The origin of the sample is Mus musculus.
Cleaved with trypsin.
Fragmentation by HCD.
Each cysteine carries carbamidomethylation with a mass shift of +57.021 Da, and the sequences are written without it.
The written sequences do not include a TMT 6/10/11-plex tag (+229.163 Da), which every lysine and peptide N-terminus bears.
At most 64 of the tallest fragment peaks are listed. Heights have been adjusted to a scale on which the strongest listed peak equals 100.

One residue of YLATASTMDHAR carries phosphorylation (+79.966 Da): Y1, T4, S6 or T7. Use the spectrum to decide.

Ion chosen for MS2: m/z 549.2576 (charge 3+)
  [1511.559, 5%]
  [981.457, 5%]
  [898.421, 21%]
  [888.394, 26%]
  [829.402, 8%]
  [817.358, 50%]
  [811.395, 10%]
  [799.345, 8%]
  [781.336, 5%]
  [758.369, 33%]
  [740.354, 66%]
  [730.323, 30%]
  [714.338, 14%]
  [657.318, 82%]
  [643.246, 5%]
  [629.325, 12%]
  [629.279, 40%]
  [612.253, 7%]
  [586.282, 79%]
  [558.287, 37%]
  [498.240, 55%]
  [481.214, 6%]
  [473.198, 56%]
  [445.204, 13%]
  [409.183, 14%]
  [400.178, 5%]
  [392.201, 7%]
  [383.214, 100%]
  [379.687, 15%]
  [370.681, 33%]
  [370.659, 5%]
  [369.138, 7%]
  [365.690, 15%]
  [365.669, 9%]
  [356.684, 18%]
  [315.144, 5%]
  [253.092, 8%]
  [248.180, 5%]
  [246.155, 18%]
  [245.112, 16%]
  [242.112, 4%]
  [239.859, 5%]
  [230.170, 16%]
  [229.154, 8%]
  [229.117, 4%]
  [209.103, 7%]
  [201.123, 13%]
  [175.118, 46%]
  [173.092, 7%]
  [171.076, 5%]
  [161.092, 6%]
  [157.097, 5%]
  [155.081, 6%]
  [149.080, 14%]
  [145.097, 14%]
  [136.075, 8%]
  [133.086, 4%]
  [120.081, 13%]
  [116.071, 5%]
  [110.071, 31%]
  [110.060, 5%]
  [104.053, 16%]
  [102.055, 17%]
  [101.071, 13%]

The site turns out to be Y1: Y[Phospho]LATASTMDHAR. Y1, not T4, is consistent with b_1 at 473.198, b_2 at 586.282 and b_3 at 657.318. b_1 at 473.198, b_2 at 586.282 and b_3 at 657.318 will fit Y1 but will not fit S6. Modification at Y1 explains b_1 at 473.198, b_2 at 586.282 and b_3 at 657.318; modification at T7 does not.

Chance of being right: 99%
Matched peaks:
- 104.053: imm. M
- 110.071: imm. H
- 136.075: imm. Y
- 145.097: int AT-CO
- 155.081: int AT-H2O
- 173.092: int AT
- 175.118: y_1
- 209.103: int HA
- 230.170: tag ion
- 246.155: y_2
- 253.092: int DH
- 315.144: y_5(2+)
- 365.669: y_6(2+)
- 383.214: y_3
- 400.178: y_7-H2O(2+)
- 409.183: y_7(2+)
- 445.204: a_1
- 473.198: b_1
- 481.214: y_4-NH3
- 498.240: y_4
- 558.287: a_2
- 586.282: b_2
- 612.253: y_5-NH3
- 629.279: y_5
- 629.325: a_3
- 657.318: b_3
- 730.323: y_6
- 740.354: b_4-H2O
- 758.369: b_4
- 799.345: y_7-H2O
- 811.395: b_5-H2O
- 817.358: y_7
- 829.402: b_5
- 888.394: y_8
- 898.421: b_6-H2O